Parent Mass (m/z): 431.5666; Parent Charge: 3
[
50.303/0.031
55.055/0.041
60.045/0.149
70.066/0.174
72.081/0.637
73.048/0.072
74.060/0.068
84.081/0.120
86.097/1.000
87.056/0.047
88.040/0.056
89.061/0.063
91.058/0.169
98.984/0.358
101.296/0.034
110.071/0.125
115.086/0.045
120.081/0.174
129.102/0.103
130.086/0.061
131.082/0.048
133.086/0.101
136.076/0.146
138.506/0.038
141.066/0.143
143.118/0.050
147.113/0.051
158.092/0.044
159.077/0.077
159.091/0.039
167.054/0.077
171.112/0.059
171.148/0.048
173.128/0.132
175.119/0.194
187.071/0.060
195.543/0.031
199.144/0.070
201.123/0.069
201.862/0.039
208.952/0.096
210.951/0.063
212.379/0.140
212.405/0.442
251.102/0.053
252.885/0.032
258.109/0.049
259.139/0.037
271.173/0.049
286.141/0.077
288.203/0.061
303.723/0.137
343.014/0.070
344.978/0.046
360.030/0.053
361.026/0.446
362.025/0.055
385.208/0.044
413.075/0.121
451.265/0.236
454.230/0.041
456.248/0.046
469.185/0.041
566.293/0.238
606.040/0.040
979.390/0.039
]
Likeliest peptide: ADVVAASLDYLR, probability 0.99
Mods: none | Elemental formula: C57H93N15O19 | Theoretical neutral mass: 1291.6772 Da | Precursor mass error: +0.6 ppm | Matched intensity: 40% | Backbone bonds with an ion: 8 of 11 | Protein: Aspartate--tRNA(Asp/Asn) ligase (aspS, A0ABM9MLX5) | Protein positions: 399-410 | Organism: Fructobacillus tropaeoli | Residues the ladder does not order: A1-D2, A6-L8
Marked peaks: immonium L/I = 86.097, immonium V = 72.081, y(4) = 566.293, y(3) = 451.265, y(1) = 175.119, immonium S = 60.045, immonium Y = 136.076, b(3) = 286.141, a(2) = 159.077, y(2) = 288.203, b(2) = 187.071, immonium D = 88.040, y(2)-NH3 = 271.173, b(5) = 456.248, y(1)-NH3 = 158.092, b(4) = 385.208

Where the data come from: Species sampled: Fructobacillus tropaeoli. The digesting enzyme was trypsin. Run on Q Exactive HF, fragmented with HCD.